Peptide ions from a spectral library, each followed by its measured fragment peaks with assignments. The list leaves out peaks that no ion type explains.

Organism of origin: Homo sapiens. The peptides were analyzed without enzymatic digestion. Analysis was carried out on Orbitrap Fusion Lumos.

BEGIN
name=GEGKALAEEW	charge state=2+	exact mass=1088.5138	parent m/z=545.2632
#ProductMz|relative abundance (%)|annotation
159.076|4|a2
159.091|7|immonium W
187.071|3|b2
205.097|21|y1
316.129|12|y2-H2O
334.139|2|y2
443.224|3|b5
556.308|7|b6
627.345|7|b7
738.376|3|b8-H2O
756.386|12|b8
867.422|7|b9-H2O
885.431|26|b9
903.456|7|y8
1089.513|100|prec
END
P(correct): 0.99

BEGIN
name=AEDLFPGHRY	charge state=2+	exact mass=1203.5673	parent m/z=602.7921
#ProductMz|relative abundance (%)|annotation
120.081|4|immonium F
136.076|3|immonium Y
155.081|2|PG internal
173.092|5|a2
182.081|2|y1
201.087|6|b2
201.123|2|DL-CO internal
229.118|3|DL internal
245.076|1|ED internal
316.113|30|b3
338.181|1|y2
358.160|1|EDL internal
376.186|2|DLF internal
401.202|9|a4
429.196|11|b4
448.240|1|PGHR internal
475.242|2|y3
532.260|5|y4
548.272|4|a5
567.271|2|y9++
576.264|3|b5
593.789|1|prec-H2O++
594.281|1|prec-NH3++
629.314|100|y5
776.382|35|y6
889.466|7|y7
1004.493|24|y8
1204.571|48|prec
END
P(correct): 0.99

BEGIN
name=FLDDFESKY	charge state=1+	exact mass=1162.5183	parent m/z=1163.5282
#ProductMz|relative abundance (%)|annotation
120.081|100|immonium F
233.164|84|a2
261.159|44|b2
310.175|33|y2
327.166|12|ESK-H2O internal
344.144|34|LDD internal
345.176|12|ESK internal
346.138|7|FES-H2O internal
364.149|16|FES internal
376.186|36|b3
378.128|45|DDF internal
379.198|9|y3-H2O
392.143|18|DFE internal
397.207|27|y3
463.217|21|a4
473.202|10|b4-H2O
479.177|11|DFES internal
491.212|67|b4
507.170|26|DDFE internal
508.239|11|y4-H2O
526.251|10|y4
610.284|36|a5
638.279|17|b5
673.319|12|y5
767.324|6|b6
788.344|7|y6
END
P(correct): 0.99